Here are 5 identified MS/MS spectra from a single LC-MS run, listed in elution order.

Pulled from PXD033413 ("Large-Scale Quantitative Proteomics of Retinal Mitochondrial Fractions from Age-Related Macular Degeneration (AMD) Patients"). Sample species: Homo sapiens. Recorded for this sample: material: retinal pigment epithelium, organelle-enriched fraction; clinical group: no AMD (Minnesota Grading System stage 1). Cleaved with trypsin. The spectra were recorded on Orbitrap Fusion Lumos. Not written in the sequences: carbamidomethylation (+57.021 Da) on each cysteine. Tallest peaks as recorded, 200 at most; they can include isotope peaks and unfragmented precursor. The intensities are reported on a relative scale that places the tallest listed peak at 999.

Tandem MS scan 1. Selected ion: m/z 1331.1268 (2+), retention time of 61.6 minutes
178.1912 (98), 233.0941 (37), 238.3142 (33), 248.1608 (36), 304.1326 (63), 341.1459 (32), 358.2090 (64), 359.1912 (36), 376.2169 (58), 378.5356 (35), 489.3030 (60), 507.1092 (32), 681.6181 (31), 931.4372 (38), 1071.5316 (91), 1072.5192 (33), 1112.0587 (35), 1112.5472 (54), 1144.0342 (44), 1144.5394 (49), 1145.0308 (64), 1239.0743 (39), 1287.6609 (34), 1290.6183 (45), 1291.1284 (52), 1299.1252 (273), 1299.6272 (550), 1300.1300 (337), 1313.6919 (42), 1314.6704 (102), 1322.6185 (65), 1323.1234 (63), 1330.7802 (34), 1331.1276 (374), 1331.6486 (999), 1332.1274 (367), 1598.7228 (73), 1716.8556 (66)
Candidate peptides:
1. TMAAPQDSLRPGEEDEGM[+15.9949]QLLQTK (0.90)
Precursor mass error: -1.2 ppm | Intensity explained: 51% | Organism: Homo sapiens | Order taken from the database: T1-M2, P5-R10, P11-D15, E16-L20, T23-K24
Identified fragments: [(248.1608, "y(2)"), (376.2169, "y(3)"), (489.3030, "y(4)"), (1144.0342, "y(20)^2+"), (233.0941, "b(2)"), (304.1326, "b(3)"), (1071.5316, "b(10)"), (1598.7228, "b(15)"), (358.2090, "y(3)-H2O"), (359.1912, "y(3)-NH3"), (1299.1252, "p-CH4SO^2+"), (1322.6185, "p-NH3^2+"), (1331.1276, "p^2+"), (341.1459, "internal-PQD"), (1144.5394, "y(20)^2+ 13C"), (1299.6272, "p-CH4SO^2+ 13C"), (1300.1300, "p-CH4SO^2+ 13C2"), (1323.1234, "p-NH3^2+ 13C")]

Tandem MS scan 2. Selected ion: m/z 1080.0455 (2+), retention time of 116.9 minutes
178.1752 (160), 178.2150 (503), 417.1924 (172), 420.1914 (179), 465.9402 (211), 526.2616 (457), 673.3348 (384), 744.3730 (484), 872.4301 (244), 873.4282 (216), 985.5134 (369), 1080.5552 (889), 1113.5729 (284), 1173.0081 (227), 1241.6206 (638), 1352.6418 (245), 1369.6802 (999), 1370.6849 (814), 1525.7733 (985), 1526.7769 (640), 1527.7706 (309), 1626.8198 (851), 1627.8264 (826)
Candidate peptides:
1. FANSLTGVQQQLQAFSTYR (0.99)
Precursor mass error: -2.0 ppm | Intensity explained: 80% | Organism: Homo sapiens | Order taken from the database: F1-S4, G7-V8, S16-R19
Identified fragments: [(526.2616, "y(4)"), (673.3348, "y(5)"), (744.3730, "y(6)"), (872.4301, "y(7)"), (985.5134, "y(8)"), (1113.5729, "y(9)"), (1241.6206, "y(10)"), (1369.6802, "y(11)"), (1525.7733, "y(13)"), (1626.8198, "y(14)"), (420.1914, "b(4)"), (1352.6418, "y(11)-NH3"), (873.4282, "y(7) 13C"), (1370.6849, "y(11) 13C"), (1526.7769, "y(13) 13C"), (1527.7706, "y(13) 13C2"), (1627.8264, "y(14) 13C")]

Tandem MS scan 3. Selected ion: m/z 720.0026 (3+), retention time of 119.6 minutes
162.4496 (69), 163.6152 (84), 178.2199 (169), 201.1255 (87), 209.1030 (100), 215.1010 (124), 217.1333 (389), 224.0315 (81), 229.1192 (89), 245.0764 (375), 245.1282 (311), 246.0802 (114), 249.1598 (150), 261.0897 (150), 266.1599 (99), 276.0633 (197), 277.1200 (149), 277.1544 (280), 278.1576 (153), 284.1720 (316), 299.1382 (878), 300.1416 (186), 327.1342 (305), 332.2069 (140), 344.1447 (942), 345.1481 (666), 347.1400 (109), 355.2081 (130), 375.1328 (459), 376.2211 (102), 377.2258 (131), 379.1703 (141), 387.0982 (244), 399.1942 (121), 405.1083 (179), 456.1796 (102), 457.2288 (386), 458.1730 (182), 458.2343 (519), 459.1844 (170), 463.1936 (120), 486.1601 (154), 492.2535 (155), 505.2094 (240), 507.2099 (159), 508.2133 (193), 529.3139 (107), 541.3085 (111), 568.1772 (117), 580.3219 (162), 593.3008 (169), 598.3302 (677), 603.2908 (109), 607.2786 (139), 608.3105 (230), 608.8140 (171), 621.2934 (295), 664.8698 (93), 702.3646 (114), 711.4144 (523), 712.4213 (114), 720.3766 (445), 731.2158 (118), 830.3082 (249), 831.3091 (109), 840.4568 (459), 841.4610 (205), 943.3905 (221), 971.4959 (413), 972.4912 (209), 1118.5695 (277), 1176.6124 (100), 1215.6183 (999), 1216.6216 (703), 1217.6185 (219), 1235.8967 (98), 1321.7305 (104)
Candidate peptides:
1. YYECDVLPFMEIGSVAHK (0.99)
Precursor mass error: -2.4 ppm | Intensity explained: 49% | Organism: Homo sapiens | Order taken from the database: C4-V6, S14-V15, H17-K18
Identified fragments: [(284.1720, "y(2)"), (355.2081, "y(3)"), (541.3085, "y(5)"), (598.3302, "y(6)"), (711.4144, "y(7)"), (840.4568, "y(8)"), (971.4959, "y(9)"), (1118.5695, "y(10)"), (1215.6183, "y(11)"), (608.3105, "y(11)^2+"), (327.1342, "b(2)"), (456.1796, "b(3)"), (830.3082, "b(6)"), (943.3905, "b(7)"), (266.1599, "y(2)-H2O"), (580.3219, "y(6)-H2O"), (299.1382, "a(2)"), (375.1328, "internal-CDV"), (387.0982, "internal-ECD-H2O"), (405.1083, "internal-ECD"), (505.2094, "internal-PFME"), (300.1416, "a(2) 13C"), (608.8140, "y(11)^2+ 13C"), (712.4213, "y(7) 13C"), (831.3091, "b(6) 13C"), (841.4610, "y(8) 13C"), (972.4912, "y(9) 13C"), (1216.6216, "y(11) 13C"), (1217.6185, "y(11) 13C2")]

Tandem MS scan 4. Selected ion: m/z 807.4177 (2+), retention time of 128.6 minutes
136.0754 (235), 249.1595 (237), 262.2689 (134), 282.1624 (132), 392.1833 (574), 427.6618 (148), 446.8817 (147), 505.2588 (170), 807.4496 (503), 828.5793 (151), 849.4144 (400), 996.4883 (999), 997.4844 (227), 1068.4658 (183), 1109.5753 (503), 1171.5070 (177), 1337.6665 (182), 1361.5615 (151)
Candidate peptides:
1. LYDLLFTNSPFQR (0.90)
Precursor mass error: -2.5 ppm | Intensity explained: 67% | Organism: Homo sapiens | Order taken from the database: L1-Y2, T7-R13
Identified fragments: [(849.4144, "y(7)"), (996.4883, "y(8)"), (1109.5753, "y(9)"), (1337.6665, "y(11)"), (392.1833, "b(3)"), (505.2588, "b(4)"), (249.1595, "a(2)"), (136.0754, "imm. Y"), (997.4844, "y(8) 13C")]

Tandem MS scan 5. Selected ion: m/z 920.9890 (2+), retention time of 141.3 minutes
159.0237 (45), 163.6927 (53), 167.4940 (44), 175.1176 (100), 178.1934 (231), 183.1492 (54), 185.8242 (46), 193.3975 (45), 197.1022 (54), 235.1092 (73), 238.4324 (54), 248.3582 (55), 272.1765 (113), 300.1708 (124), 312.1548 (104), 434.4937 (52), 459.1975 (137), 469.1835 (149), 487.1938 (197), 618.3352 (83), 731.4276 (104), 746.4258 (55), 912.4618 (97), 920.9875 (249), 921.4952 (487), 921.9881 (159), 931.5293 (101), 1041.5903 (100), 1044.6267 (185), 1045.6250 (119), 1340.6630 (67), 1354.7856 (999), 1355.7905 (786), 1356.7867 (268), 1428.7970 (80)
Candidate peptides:
1. DFSHPNVLSLLGICLR (0.90)
Precursor mass error: -1.7 ppm | Intensity explained: 74% | Organism: Homo sapiens | Order taken from the database: D1-S3, P5-V7, S9-L10, G12-L15
Identified fragments: [(175.1176, "y(1)"), (618.3352, "y(5)"), (731.4276, "y(6)"), (931.5293, "y(8)"), (1044.6267, "y(9)"), (1354.7856, "y(12)"), (746.4258, "y(13)^2+"), (487.1938, "b(4)"), (469.1835, "b(4)-H2O"), (235.1092, "a(2)"), (459.1975, "a(4)"), (912.4618, "p-NH3^2+"), (920.9875, "p^2+"), (921.4952, "p^2+ 13C"), (1045.6250, "y(9) 13C"), (1355.7905, "y(12) 13C"), (1356.7867, "y(12) 13C2")]